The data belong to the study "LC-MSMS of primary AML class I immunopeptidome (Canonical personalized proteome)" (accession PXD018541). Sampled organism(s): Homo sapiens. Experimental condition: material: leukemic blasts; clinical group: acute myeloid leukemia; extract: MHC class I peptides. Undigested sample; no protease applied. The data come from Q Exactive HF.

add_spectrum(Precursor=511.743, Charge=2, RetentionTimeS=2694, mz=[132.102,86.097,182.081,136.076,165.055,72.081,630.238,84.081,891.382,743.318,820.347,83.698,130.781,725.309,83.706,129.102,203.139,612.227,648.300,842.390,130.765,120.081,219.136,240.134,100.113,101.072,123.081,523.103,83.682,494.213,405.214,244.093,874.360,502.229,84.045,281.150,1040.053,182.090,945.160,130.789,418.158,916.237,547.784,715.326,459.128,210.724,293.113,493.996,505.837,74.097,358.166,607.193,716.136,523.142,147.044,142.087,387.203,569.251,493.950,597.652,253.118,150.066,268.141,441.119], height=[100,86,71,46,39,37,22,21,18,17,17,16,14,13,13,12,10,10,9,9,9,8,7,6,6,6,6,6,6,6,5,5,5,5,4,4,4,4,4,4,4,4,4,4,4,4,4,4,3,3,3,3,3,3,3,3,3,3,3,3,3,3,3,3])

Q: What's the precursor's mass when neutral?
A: 1021.471 Da, from (m/z − 1.00728) × 2.

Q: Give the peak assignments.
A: y1 +L at 132.10, y2 +A at 203.14, b3 +KEF at 405.21, b5 +NE at 648.30, b7 +DG at 820.35, b8 +A at 891.38, b2-H2O at 240.13, b3-H2O at 387.20, b4-NH3 at 502.23, b8-NH3 at 874.36, int(DGA) at 244.09, immonium E-H2O at 84.05, immonium K-NH3 at 84.08, immonium L/I at 86.10, immonium F at 120.08

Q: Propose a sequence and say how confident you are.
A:
* KEFNEDGAL (prob. 99%)